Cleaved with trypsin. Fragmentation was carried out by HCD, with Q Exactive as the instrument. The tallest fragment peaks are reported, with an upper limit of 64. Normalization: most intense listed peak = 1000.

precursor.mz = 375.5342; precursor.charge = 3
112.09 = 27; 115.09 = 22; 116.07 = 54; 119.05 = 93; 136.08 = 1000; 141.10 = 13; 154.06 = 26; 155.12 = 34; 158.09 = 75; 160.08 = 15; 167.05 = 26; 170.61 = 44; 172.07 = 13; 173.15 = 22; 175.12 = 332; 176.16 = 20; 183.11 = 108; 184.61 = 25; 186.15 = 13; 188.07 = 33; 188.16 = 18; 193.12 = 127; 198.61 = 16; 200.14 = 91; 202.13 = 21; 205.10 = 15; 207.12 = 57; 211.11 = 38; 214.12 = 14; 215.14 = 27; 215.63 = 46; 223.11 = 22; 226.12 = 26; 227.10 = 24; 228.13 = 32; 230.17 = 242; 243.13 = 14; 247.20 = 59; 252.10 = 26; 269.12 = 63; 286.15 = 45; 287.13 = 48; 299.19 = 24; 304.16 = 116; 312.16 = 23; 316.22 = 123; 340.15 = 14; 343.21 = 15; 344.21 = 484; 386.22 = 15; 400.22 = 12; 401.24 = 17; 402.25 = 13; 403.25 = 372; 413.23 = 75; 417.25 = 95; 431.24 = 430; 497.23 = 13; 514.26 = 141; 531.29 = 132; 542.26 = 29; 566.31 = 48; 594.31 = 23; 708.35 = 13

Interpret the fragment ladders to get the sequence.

The neutral mass calculated from the precursor m/z 375.5342 and charge 3+ is 1123.581 Da.

y ions, from the C-terminus, starting at water plus a proton (19.018):
y1 175.12: +156.10 = R
y2 304.16: +129.04 = E
y3 417.25: +113.09 = L/I
y4 531.29: +114.04 = N
Beyond the last y ion, up to the whole peptide (MH+): 593.30 = a gap of unknown composition

b series (read from the N-terminus; start 1.007, a proton):
b1 344.21: +343.20 = N with the terminal +229.16
b2 431.24: +87.03 = S
b3 594.31: +163.07 = Y
b4 708.35: +114.04 = N
MH+ - H2O - last b ion: 398.23 = a gap of unknown composition

The matched peptide reads (+229.16)-NSYNLER and has a calculated mass of 1123.582 Da. Caveat: nothing in these steps tells L from I.

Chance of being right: 0.99
Peak identities: y1 (175.12) | y2 (304.16) | y3 (417.25) | y4 (531.29) | b1 (344.21) | b2 (431.24) | b3 (594.31) | b4 (708.35) | y1-NH3 (158.09) | y2-H2O (286.15) | y2-NH3 (287.13) | y3-NH3 (400.22) | y4-NH3 (514.26) | b2-H2O (413.23) | a1 (316.22) | a2 (403.25) | a3 (566.31) | int NL-CO (200.14) | int LE-CO (215.14) | int NL (228.13) | int LE (243.13) | immonium R-NH3 (112.09) | immonium Y (136.08) | intact tag (230.17)